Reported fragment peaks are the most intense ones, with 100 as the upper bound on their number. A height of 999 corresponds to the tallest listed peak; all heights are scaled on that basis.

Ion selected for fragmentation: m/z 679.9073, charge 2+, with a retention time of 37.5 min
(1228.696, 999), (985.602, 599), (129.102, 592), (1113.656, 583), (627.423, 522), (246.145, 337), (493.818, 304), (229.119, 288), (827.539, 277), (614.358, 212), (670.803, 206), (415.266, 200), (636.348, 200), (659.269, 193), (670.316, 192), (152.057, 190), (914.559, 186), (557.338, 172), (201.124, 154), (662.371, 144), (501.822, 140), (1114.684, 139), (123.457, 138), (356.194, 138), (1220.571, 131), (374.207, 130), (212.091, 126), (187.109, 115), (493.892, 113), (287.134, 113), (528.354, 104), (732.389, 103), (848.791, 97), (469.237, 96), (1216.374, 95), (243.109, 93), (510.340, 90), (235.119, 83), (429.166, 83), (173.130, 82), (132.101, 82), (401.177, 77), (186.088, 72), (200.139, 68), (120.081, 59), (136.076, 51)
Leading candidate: KTGKLVSLSAQNL
Posterior probability: 99%
Elemental formula: C59H107N17O19
Mass error: +5.2 ppm
Backbone bonds with an ion: 8 of 12
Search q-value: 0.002
Protein: Cathepsin S (CTSS, P25774)
Residues whose order the peaks leave open: K1-K4, S7-L8
Peak assignments: 132.101 y(1); 246.145 y(2); 374.207 y(3); 732.389 y(7); 415.266 b(4); 528.354 b(5); 627.423 b(6); 827.539 b(8); 914.559 b(9); 985.602 b(10); 1113.656 b(11); 557.338 b(11)++; 614.358 b(12)++; 229.119 y(2)-NH3; 356.194 y(3)-H2O; 510.340 b(5)-H2O; 173.130 internal SL-CO; 187.109 internal VS; 201.124 internal SL; 243.109 internal QN; 287.134 internal SAQ; 401.177 internal SAQN

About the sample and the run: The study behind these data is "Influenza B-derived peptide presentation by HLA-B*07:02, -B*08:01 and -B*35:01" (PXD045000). Sample from Homo sapiens. Experimental condition: strain: C1R.B*35:01; material: B-lymphoblastoid cells; genotype: transfected with HLA-B*35:01; treatment: uninfected; extract: HLA class I peptides immunopurified with W6/32 antibody; fraction: pool 8. Which protease was used? None; the peptides were measured undigested. Note that the instrument was Q Exactive.